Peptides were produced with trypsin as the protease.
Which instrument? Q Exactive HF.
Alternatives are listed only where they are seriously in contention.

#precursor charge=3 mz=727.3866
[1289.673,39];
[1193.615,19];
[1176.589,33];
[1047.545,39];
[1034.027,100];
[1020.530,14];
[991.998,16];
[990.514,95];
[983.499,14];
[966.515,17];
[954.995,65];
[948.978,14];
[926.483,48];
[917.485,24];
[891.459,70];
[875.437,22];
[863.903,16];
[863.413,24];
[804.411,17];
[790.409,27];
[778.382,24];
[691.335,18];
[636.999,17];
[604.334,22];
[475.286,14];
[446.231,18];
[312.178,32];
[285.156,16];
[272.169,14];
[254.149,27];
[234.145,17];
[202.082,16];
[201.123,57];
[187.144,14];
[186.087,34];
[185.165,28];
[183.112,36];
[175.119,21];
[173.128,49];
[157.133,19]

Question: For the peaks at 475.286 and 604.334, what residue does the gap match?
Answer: The match is glutamate (E): gap 129.048, residue mass 129.043.

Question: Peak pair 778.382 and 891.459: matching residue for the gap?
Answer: gap=113.077; residue=leucine or isoleucine (L/I); residue mass=113.084

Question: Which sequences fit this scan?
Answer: ISAGPQSHILEGVTWEEAKK
Posterior probability: 99%
Alternative assignments: n/a

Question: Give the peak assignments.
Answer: 475.286 y4 | 604.334 y5 | 790.409 y6 | 990.514 y8 | 1047.545 y9 | 1176.589 y10 | 926.483 y16(2+) | 954.995 y17(2+) | 636.999 y17(3+) | 1034.027 y19(2+) | 201.123 b2 | 778.382 b8 | 891.459 b9 | 1289.673 b13 | 917.485 y16-18(2+) | 183.112 b2-18 | 254.149 b3-18 | 173.128 a2